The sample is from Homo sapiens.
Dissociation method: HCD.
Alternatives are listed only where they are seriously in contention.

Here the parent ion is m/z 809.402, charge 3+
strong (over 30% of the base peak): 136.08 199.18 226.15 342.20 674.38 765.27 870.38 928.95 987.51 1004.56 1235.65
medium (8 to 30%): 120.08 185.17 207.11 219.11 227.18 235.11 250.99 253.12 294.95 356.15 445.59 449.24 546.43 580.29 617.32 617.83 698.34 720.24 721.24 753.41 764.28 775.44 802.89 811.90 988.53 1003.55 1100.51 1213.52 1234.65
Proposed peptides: {"LLDLDPRPTMDGDPDTPKPVSF": "good"}
Molecular formula: C107H168N26O36S | Share of listed intensity explained: 51% | Bond coverage: 9 of 21 | From protein: Cathelicidin antimicrobial peptide (CAMP, P49913) | Protein's organism: Homo sapiens | Order not shown by the fragments: L4-D5, P6-D11, G12-D13, P14-D15, P17-K18, P19-V20, S21-F22
Explained peaks: 253.12 [y2] | 449.24 [y4] | 674.38 [y6] | 775.44 [y7] | 987.51 [y9] | 580.29 [y11++] | 928.95 [y17++] | 1100.51 [y20++] | 227.18 [b2] | 342.20 [b3] | 235.11 [y2-H2O] | 1003.55 [b9-H2O] | 1004.56 [b9-NH3] | 199.18 [a2] | 226.15 [int. PK] | 120.08 [Imm-F]